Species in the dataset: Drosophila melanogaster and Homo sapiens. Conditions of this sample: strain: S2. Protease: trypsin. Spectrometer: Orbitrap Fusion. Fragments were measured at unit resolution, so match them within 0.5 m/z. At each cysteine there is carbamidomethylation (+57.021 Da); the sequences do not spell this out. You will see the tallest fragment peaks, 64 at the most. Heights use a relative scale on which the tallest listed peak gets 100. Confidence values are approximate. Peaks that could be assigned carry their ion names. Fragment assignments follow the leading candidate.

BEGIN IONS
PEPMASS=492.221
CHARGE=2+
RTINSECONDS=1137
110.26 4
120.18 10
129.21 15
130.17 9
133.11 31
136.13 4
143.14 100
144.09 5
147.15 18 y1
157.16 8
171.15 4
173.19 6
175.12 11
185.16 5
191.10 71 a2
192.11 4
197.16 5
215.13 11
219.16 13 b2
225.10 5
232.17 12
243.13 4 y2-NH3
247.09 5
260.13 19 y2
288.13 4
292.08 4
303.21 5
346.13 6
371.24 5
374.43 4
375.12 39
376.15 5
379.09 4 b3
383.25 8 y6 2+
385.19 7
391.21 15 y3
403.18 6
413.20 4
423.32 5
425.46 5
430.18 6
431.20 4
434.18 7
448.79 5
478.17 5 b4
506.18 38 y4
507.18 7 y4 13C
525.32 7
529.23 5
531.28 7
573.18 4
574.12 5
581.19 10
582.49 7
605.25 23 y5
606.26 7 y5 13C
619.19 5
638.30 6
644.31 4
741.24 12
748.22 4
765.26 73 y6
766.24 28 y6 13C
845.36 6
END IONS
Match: SMCVDMLK
Confidence: 99%
Mods: only the fixed ones
Elemental formula: C39H70N10O13S3
Share of listed intensity explained: 42%
Bonds covered: 6 of 7
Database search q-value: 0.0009
Source protein: Integrator complex subunit 2 (IntS2, Q9VX31)
Position in protein: 249-256
Protein's organism: Drosophila melanogaster
Neutral mass: 982.427 Da